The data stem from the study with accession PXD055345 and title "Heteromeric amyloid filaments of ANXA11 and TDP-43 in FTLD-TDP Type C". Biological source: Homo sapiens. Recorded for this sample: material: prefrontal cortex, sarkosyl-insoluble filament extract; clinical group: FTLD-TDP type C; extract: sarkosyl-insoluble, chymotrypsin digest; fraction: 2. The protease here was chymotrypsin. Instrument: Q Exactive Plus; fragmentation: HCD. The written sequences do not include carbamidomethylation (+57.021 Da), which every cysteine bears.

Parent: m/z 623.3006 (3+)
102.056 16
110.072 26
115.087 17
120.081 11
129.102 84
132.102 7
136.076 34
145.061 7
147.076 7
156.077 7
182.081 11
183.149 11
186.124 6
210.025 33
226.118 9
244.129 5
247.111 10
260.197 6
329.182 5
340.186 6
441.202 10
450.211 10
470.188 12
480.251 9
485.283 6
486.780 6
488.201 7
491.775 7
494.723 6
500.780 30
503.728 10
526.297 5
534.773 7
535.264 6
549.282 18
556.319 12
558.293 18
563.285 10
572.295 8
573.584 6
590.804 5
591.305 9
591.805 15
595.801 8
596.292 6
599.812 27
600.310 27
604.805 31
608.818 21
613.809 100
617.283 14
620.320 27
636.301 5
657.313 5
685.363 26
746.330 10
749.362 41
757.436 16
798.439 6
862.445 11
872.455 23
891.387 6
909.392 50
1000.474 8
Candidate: SGETAKGDYPLEAVRM(+15.99)Q (0.99)
Modified residues: oxidation on M16
Calculated monoisotopic mass: 1866.8782 Da
Share of listed intensity explained: 30%
Backbone bonds with an ion: 9 of 16
Protein's organism: Homo sapiens
Order taken from the database: S1-G2, E3-D8, R15-M16
Peak annotations: [(909.39, "b9"), (749.36, "y6"), (136.08, "imm Y"), (620.32, "y5"), (685.36, "y6-64"), (549.28, "y4"), (102.06, "imm E"), (556.32, "y5-64"), (862.45, "y7"), (450.21, "y3"), (746.33, "b8"), (503.73, "b10^2"), (480.25, "y8^2"), (145.06, "b2"), (147.08, "y1"), (340.19, "int. PLE"), (494.72, "b10-18^2"), (485.28, "y4-64"), (891.39, "b9-18")]